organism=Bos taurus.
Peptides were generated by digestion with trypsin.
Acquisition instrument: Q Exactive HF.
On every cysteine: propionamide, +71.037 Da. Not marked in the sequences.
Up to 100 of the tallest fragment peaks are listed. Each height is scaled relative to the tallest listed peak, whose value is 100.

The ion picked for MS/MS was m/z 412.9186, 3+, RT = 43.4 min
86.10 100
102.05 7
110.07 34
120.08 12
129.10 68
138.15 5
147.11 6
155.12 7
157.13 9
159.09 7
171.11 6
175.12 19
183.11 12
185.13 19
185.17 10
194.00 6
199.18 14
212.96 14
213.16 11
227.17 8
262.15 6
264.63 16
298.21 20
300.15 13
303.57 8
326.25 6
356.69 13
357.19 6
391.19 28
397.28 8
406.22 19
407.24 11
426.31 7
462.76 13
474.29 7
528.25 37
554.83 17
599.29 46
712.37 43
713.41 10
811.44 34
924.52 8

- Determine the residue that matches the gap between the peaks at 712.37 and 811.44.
  That is a gap of 99.07, so it matches valine (V) (residue mass 99.07).

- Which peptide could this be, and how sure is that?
    KALIVLAHSER (confidence 99%)

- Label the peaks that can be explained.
  immonium L/I at 86.10, immonium E at 102.05, immonium H at 110.07, AL-CO internal at 157.13, y1+ at 175.12, b2-NH3+ at 183.11, AL internal at 185.13, IV-CO internal at 185.17, LI-CO internal at 199.18, IV internal at 213.16, LI internal at 227.17, y4++ at 264.63, ALI internal at 298.21, y5++ at 300.15, LIV internal at 326.25, y6++ at 356.69, y3+ at 391.19, y7++ at 406.22, precursor-NH3+++ at 407.24, b4+ at 426.31, y8++ at 462.76, y4+ at 528.25, y10++ at 554.83, y5+ at 599.29, y6+ at 712.37, y7+ at 811.44, y8+ at 924.52

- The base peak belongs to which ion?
  m/z 86.10 is due to immonium L/I, that is, the immonium ion of leucine or isoleucine.

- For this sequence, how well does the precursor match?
  The theoretical value, m/z 412.9189, yields a relative error of -0.8 ppm.